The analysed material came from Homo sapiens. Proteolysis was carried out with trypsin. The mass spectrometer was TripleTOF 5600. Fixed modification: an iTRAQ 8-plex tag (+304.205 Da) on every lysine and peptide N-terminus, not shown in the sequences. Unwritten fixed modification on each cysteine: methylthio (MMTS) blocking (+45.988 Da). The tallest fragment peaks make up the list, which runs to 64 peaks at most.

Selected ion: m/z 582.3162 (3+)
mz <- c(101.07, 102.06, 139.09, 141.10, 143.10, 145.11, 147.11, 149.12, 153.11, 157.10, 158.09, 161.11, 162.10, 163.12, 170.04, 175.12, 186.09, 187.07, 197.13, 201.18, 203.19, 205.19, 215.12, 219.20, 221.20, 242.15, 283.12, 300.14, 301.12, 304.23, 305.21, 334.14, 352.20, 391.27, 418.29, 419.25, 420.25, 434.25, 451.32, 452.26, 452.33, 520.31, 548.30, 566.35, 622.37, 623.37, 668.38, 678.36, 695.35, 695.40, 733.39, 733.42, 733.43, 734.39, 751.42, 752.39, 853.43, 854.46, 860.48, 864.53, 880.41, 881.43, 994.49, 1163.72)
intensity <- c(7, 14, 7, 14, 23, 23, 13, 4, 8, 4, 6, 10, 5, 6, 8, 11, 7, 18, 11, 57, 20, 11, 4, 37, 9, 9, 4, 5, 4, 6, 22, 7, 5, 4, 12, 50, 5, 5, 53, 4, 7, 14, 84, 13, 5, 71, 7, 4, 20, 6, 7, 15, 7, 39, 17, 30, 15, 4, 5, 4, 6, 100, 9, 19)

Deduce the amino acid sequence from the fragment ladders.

For precursor m/z 582.3162 and charge 3+: neutral mass 1743.927 Da.

y-ion series, C-terminus onward, starting at 19.018 (water plus a proton):
y1 451.32: +432.30 = K(+304.21)
y2 566.35: +115.03 = D
y3 623.37: +57.02 = G
y4 751.42: +128.05 = Q
Beyond the last y ion, up to the whole peptide (MH+): 993.51 = a gap, left open

In the b series, reading runs from the N-terminus and begins at a proton (1.007):
b1 419.25: +418.24 = N with the terminal +304.21
b2 548.30: +129.05 = E
b4 752.39: +204.09 = a gap that fits F + G (order open)
b5 881.43: +129.04 = E

The complement of y 751.42 lies 113.09 from b 881.43: L/I

Together the steps give NE[gap 204.09]ELQGDK, with each open stretch written as its mass. Leu and Ile weigh the same, so both are written L.

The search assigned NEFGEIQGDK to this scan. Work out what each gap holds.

FG accounts for the 204.09 gap (calc. 204.090).
Its calculated mass is 1743.925 Da, and the precursor gives 1743.927.

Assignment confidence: 0.99
Marked peaks: {"internal-GE": 187.07, "internal-IQ": 242.15, "internal-EFG": 334.14, "b1+": 419.25, "y1+": 451.32, "a2+": 520.31, "b2+": 548.30, "y2+": 566.35, "y3+": 623.37, "y4-H2O+": 733.42, "y4-NH3+": 734.39, "y4+": 751.42, "b4+": 752.39, "a5+": 853.43, "b5+": 881.43}